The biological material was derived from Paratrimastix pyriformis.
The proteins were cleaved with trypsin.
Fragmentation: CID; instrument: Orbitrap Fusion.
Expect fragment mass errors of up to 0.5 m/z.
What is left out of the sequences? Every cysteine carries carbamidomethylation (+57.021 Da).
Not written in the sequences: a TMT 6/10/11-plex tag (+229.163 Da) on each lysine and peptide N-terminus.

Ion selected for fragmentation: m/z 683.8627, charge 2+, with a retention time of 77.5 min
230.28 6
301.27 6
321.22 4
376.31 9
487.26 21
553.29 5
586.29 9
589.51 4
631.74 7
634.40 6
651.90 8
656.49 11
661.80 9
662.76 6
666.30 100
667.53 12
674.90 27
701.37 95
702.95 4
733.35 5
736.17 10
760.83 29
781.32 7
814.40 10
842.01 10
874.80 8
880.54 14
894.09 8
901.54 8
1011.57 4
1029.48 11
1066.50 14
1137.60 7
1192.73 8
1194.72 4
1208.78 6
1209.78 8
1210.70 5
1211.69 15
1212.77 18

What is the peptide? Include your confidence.
AGEVDLSQYR (confidence 99%)

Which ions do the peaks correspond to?
553.29: y4; 666.30: y5; 781.32: y6; 880.54: y7; 1066.50: y9; 301.27: b1; 487.26: b3; 586.29: b4; 701.37: b5; 814.40: b6; 901.54: b7; 1029.48: b8; 1192.73: b9; 321.22: y2-NH3; 1011.57: b8-H2O; 674.90: precursor-H2O++

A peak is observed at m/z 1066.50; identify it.
The identity of the m/z 1066.50 peak is y9: the last 9 residues (GEVDLSQYR), charge 1+.